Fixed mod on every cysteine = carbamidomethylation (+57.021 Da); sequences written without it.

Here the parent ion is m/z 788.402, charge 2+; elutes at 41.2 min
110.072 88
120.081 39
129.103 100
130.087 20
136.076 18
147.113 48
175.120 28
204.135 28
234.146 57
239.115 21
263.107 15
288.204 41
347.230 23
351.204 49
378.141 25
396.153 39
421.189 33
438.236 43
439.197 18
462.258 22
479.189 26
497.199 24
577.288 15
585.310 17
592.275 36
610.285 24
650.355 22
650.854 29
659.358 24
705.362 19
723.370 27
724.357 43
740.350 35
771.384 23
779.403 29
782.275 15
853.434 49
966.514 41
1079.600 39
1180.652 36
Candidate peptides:
1) EQ[+0.9840]HTLIIYDDLSK | high, 98%
Elemental formula: C70H110N16O25
Monoisotopic mass: 1574.7828 Da
Bond coverage: 11 of 12
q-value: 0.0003
From protein: ATP synthase subunit alpha, chloroplastic (atpA, P56757)
Location: 254-266
Protein's organism: Arabidopsis thaliana
Residues the ladder does not order: E1-Q2
Fragment ions: 129.103 -> y1-H2O; 110.072 -> immonium H; 234.146 -> y2; 853.434 -> y7; 147.113 -> y1; 966.514 -> y8; 396.153 -> b3; 1079.600 -> y9; 592.275 -> b5-H2O; 1180.652 -> y10; 740.350 -> y6; 779.403 -> parent-H2O++; 650.854 -> y11-H2O++ M+1; 723.370 -> b6; 479.189 -> b4-H2O; 378.141 -> b3-H2O; 497.199 -> b4; 610.285 -> b5; 659.358 -> y11++; 347.230 -> y3; 650.355 -> y11-H2O++; 462.258 -> y4; 239.115 -> internal-HT; 130.087 -> y1-NH3; 705.362 -> b6-H2O; 136.076 -> immonium Y; 577.288 -> y5

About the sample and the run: Sample origin: Arabidopsis thaliana. The enzyme used for digestion was trypsin. The measurements used Orbitrap Exploris 240 as the mass spectrometer and HCD for fragmentation.